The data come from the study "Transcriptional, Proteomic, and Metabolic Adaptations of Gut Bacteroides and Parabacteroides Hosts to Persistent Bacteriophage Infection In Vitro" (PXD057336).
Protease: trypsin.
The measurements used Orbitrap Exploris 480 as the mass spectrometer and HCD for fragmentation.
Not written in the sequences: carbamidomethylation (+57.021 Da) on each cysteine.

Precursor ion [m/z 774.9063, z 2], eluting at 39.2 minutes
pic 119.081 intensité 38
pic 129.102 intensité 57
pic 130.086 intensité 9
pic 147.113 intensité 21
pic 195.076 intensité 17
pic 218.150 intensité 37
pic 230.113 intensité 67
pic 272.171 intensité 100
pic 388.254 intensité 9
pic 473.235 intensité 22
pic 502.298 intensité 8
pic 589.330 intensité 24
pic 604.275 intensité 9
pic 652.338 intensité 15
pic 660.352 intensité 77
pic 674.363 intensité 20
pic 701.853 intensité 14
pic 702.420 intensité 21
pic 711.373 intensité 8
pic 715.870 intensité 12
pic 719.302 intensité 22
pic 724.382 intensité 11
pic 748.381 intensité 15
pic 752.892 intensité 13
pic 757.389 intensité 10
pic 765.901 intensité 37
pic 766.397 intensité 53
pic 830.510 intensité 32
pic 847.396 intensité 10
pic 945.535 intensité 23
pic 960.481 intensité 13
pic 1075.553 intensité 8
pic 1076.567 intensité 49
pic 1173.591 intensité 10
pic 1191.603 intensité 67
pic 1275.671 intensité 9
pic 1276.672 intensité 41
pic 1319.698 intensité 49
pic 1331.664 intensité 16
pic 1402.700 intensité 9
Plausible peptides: {"TQKDMDKLSNGLAK": "very high, 99%"}
Modifications: none
Elemental formula: C64H113N19O23S
Calculated mass: 1547.7977 Da
Share of listed intensity explained: 73%
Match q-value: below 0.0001
Fragment matches: 129.102 = y(1)-H2O, 130.086 = y(1)-NH3, 147.113 = y(1), 218.150 = y(2), 230.113 = b(2), 388.254 = y(4), 473.235 = b(4), 502.298 = y(5), 589.330 = y(6), 604.275 = b(5), 660.352 = y(12)++, 701.853 = b(13)++, 702.420 = y(7), 715.870 = y(13)-NH3++, 719.302 = b(6), 724.382 = y(13)++, 765.901 = precursor-H2O++, 766.397 = precursor-NH3++, 830.510 = y(8), 847.396 = b(7), 945.535 = y(9), 960.481 = b(8), 1076.567 = y(10), 1173.591 = y(11)-H2O, 1191.603 = y(11), 1319.698 = y(12), 1331.664 = b(12), 1402.700 = b(13)